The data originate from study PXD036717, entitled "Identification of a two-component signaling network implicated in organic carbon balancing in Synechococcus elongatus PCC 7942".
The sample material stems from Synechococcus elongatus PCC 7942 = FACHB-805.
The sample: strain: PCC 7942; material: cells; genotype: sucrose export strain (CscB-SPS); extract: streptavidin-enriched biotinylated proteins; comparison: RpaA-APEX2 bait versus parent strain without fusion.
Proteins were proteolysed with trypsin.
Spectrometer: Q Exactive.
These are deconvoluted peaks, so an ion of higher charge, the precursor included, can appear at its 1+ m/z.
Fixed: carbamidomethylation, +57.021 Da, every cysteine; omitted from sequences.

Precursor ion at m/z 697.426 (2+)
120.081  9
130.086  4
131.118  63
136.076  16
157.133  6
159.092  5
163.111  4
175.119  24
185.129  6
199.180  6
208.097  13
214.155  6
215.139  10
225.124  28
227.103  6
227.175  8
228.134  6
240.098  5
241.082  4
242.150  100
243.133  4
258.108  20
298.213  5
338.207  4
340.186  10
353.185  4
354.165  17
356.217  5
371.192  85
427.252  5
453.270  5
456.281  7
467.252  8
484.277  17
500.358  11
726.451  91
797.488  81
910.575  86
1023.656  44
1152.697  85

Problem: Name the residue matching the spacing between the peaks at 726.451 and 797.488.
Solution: A gap of 71.037 fits alanine (A), residue mass 71.037.

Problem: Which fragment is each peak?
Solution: 157.13: LA-CO internal | 175.12: y1+ | 185.13: LA internal | 199.18: IL-CO internal | 214.16: a2+ | 215.14: EI-CO internal | 225.12: b2-NH3+ | 227.10: PE internal | 227.18: IL internal | 240.10: QE-H2O internal | 242.15: b2+ | 243.13: EI internal | 258.11: QE internal | 298.21: ILA internal | 338.21: EIL-H2O internal | 340.19: PEI internal | 353.19: b3-H2O+ | 354.17: b3-NH3+ | 356.22: EIL internal | 371.19: b3+ | 427.25: EILA internal | 453.27: PEII internal | 456.28: a4+ | 467.25: b4-NH3+ | 484.28: b4+ | 500.36: y4+ | 726.45: y6+ | 797.49: y7+ | 910.58: y8+ | 1023.66: y9+ | 1152.70: y10+

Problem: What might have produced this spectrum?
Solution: LQEILAPEIIVR
Confidence: very strong
Lower-ranked matches: none

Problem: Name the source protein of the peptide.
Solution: DNA-directed RNA polymerase subunit gamma (rpoC1, P42079), residues 288 to 299; it is shared, with other genes numbering 1.

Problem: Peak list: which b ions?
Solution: b2, b3 and b4.

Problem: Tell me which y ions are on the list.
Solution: y1, y4, y6, y7, y8, y9 and y10.